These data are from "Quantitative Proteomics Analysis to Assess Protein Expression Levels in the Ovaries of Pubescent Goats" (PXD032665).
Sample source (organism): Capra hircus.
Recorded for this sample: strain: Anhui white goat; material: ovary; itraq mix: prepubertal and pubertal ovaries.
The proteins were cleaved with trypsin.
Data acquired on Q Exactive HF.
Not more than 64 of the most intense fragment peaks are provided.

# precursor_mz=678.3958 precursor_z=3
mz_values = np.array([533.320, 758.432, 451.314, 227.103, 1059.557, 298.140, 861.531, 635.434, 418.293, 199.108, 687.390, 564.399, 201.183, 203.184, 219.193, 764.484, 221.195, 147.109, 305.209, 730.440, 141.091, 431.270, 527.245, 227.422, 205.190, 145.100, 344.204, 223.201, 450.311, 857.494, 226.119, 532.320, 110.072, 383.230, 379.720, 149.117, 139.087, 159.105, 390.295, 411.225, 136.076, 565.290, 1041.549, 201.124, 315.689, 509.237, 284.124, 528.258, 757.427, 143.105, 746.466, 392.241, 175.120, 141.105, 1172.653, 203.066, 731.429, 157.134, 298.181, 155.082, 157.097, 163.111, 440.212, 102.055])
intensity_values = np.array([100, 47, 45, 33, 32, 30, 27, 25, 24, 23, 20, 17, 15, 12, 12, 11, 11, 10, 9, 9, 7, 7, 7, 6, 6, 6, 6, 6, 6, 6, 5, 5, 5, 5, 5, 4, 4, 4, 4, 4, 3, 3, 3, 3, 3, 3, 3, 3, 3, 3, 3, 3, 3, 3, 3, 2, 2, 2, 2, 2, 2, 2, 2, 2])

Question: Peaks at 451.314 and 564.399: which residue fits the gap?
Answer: For a gap of 113.085, the match is leucine or isoleucine (L/I), with residue mass 113.084.

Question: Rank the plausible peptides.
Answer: [iTRAQ8plex]-LDPGAVSDIPEAIK[iTRAQ8plex] (0.99)

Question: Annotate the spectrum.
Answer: 102.055 E immonium | 155.082 int. PG | 199.108 int. PE-CO | 203.066 int. SD | 226.119 int. PGA | 227.103 int. PE | 298.140 int. PEA | 305.209 intact tag | 390.295 a1 | 418.293 b1 | 431.270 y5^2 | 451.314 y1 | 527.245 int. PGAVSD | 533.320 b2 | 564.399 y2 | 635.434 y3 | 687.390 b4 | 730.440 a5 | 746.466 y4-H2O | 758.432 b5 | 764.484 y4 | 857.494 b6 | 861.531 y5 | 1041.549 b8-H2O | 1059.557 b8 | 1172.653 b9

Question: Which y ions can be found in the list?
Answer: y1, y2, y3, y4 and y5.

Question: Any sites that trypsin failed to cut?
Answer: No.